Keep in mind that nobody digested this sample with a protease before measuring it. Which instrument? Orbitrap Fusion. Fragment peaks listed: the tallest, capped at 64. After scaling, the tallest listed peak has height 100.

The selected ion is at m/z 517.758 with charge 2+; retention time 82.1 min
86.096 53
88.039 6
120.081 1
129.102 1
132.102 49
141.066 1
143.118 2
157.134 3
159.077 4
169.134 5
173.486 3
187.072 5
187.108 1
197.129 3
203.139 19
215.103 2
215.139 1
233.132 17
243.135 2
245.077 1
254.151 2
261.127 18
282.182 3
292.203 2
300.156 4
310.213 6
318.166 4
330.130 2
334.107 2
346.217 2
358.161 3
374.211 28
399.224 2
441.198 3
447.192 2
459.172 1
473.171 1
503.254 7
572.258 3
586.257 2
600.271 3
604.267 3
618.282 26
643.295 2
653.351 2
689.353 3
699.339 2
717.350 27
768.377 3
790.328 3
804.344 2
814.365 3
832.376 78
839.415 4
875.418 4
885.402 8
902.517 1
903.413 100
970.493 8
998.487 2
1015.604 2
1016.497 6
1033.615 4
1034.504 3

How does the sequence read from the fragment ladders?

The precursor ion (m/z 517.758, charge 2+) has a neutral mass of 1033.501 Da.

Here is the y series, read from the C-terminus and starting from water plus a proton (19.018):
y1 132.102: +113.084 = L/I
y2 203.139: +71.037 = A
y3 318.166: +115.027 = D
Remainder from the last y ion to MH+: 716.34 = residues left unassigned

b series, read from the N-terminus, beginning at a proton (1.007):
b2 261.127: +260.120 = a gap that could be L/I + M(+15.99), or P + Y
b3 374.211: +113.084 = L/I
b4 503.254: +129.043 = E
b5 618.282: +115.028 = D
b6 717.350: +99.068 = V
b7 832.376: +115.026 = D
b8 903.413: +71.037 = A
Subtracting water and the last b ion from MH+: 113.09 = L/I

Reading, N- to C-terminus: [gap 260.120]LEDVDAL (unresolved stretches are given as masses). Leu and Ile weigh the same, so both are written L.

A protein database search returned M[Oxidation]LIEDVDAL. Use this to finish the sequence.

M[Oxidation]L accounts for the 260.120 gap (calc. 260.119).
Calculated mass 1033.500 Da; observed 1033.501 Da.

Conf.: confident
Labelled peaks: b(8)+ 903.413 | b(7)+ 832.376 | Imm-L/I 86.096 | y(1)+ 132.102 | b(3)+ 374.211 | b(6)+ 717.350 | b(5)+ 618.282 | y(2)+ 203.139 | b(2)+ 261.127 | a(2)+ 233.132 | b(8)-H2O+ 885.402 | b(4)+ 503.254 | b(3)-CH4SO+ 310.213 | Imm-D 88.039 | DA internal 187.072 | a(8)+ 875.418 | y(3)+ 318.166 | DA-CO internal 159.077 | y(3)-H2O+ 300.156 | b(8)-CH4SO+ 839.415 | b(5)-H2O+ 600.271 | a(6)+ 689.353 | b(7)-H2O+ 814.365 | parent+ 1034.504 | IED internal 358.161 | b(7)-CH4SO+ 768.377 | b(2)-CH4SO+ 197.129 | DV internal 215.103 | a(3)+ 346.217 | b(6)-H2O+ 699.339 | y(4)-H2O+ 399.224 | IE internal 243.135 | DVD internal 330.130 | y(6)-H2O+ 643.295 | b(6)-CH4SO+ 653.351 | EDVD internal 459.172 | IE-CO internal 215.139 | ED internal 245.077 | DV-CO internal 187.108